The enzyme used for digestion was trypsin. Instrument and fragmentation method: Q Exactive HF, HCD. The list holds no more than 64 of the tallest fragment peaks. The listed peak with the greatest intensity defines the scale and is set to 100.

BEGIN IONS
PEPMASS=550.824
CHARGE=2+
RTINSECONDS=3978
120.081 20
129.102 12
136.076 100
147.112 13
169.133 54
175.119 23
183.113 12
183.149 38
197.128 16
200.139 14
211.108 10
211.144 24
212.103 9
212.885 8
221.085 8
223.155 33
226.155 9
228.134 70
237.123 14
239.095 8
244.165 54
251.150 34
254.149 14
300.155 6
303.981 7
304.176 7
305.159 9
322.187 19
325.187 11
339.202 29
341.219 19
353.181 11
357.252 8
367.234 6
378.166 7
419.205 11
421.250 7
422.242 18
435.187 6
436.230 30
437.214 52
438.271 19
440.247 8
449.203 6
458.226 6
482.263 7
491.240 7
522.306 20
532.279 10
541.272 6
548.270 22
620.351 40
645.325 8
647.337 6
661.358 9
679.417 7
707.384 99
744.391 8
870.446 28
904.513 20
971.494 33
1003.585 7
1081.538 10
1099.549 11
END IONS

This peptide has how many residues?
Number of residues: 10.

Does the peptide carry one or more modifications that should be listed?
Negative.

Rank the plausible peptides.
- PVGIDYVIPK	very high

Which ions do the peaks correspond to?
y1-H2O 129.102
imm(Y) 136.076
y1 147.112
a2 169.133
b2 197.128
a3 226.155
y2 244.165
b3 254.149
y3 357.252
b4 367.234
int(DYV) 378.166
int(GIDY) 449.203
b5 482.263
b6 645.325
b7 744.391
y8 904.513
y9 1003.585

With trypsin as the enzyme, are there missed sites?
None were missed.

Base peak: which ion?
The ion at m/z 136.076 is imm(Y), corresponding to the immonium ion of tyrosine.

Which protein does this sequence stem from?
Matrin-3 (MATR3, P43243), residues 789 to 798.